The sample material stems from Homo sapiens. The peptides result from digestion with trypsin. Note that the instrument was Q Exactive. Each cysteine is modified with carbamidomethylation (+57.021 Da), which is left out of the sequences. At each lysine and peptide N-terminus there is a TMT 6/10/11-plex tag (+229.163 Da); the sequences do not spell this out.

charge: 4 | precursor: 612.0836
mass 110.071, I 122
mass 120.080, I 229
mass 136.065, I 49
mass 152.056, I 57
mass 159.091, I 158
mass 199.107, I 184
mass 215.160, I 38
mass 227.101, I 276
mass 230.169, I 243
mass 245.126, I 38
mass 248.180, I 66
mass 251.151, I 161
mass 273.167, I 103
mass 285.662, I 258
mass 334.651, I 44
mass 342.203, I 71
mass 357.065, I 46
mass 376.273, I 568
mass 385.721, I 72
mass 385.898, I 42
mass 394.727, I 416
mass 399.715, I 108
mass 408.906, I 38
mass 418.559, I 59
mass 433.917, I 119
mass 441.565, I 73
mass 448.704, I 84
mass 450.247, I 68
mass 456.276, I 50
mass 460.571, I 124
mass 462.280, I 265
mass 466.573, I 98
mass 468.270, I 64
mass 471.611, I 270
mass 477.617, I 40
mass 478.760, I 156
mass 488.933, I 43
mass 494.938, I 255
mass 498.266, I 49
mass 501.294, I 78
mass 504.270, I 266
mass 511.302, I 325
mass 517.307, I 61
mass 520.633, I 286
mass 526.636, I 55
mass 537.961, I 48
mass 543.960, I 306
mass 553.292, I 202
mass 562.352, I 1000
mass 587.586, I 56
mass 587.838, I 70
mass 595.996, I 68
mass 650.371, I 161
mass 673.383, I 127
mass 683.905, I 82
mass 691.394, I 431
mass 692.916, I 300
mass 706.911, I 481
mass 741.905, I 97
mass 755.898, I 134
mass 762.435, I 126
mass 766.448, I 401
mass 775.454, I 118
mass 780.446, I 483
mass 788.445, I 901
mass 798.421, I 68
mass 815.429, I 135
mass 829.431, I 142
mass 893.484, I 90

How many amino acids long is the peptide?
Length: 14 residues.

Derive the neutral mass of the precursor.
It is 2444.305 Da, since (m/z − 1.00728) × 4 gives that value.

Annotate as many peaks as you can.
y1 at 376.27, y2 at 562.35, y3 at 691.39, y4 at 788.45, y4^2+ at 394.73, y9^2+ at 775.45, y9^3+ at 517.31, b2 at 501.29, b2^2+ at 251.15, b3^2+ at 334.65, b5^2+ at 448.70, b6^3+ at 418.56, b8^3+ at 466.57, b9^2+ at 755.90, b9^3+ at 504.27, b10^2+ at 829.43, b10^3+ at 553.29, y2-17^2+ at 273.17, y3-18 at 673.38, y4-18^2+ at 385.72, y9-18^2+ at 766.45, b3-98^2+ at 285.66, b4-98^2+ at 342.20, b5-98 at 798.42, b5-98^2+ at 399.72, b8-98^2+ at 650.37, b9-98^2+ at 706.91, b10-98^2+ at 780.45, b12-98^2+ at 893.48, prec-98^4+ at 587.59, internal PE-28 at 199.11, internal PE at 227.10, internal FP at 245.13, immonium F at 120.08, immonium W at 159.09, cleaved tag at 230.17, prec-98^4+ M+1 at 587.84

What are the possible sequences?
RDS[Phospho]LDKSGLFPEWK (99%)

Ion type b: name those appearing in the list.
b2, b3, b5, b6, b8, b9 and b10.

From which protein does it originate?
Synaptotagmin-like protein 4 (SYTL4, Q96C24), residues 215 to 228.

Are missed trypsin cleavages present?
It contains 2, located after R1 and K6.

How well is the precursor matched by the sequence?
The expected m/z is 612.0841, making the error -0.8 ppm.